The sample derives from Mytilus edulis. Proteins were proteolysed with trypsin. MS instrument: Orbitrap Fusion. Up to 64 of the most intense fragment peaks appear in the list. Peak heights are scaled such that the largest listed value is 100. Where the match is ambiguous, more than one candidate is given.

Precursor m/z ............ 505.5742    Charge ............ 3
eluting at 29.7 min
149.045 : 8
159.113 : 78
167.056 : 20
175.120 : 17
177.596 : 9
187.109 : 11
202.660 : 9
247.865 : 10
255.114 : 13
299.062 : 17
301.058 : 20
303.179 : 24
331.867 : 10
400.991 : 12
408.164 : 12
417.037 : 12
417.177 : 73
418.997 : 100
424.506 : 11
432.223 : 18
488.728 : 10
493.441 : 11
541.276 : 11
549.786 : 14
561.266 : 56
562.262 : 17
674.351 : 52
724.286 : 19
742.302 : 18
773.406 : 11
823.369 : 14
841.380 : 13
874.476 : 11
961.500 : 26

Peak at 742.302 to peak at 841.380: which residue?
The spacing of 99.078 matches valine (V), whose residue mass is 99.068.

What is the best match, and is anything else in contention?
SVDDHSTVLEEQR [0.99]

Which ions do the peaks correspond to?
159.113 a2, 175.120 y1, 187.109 b2, 303.179 y2, 432.223 y3, 541.276 y9-NH3++, 549.786 y9++, 561.266 y4, 674.351 y5, 724.286 b7-H2O, 742.302 b7, 823.369 b8-H2O, 841.380 b8, 874.476 y7, 961.500 y8

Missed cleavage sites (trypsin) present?
No missed cleavages.

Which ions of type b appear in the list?
b2, b7 and b8.

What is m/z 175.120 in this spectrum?
m/z: 175.120 | Ion: y1 | Description: the last residue (R), charge 1+

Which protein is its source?
Cytochrome b561 domain-containing protein (MEDL_32161, A0A8S3SIF0), residues 289 to 301 (not unique: other genes encoding it, 1).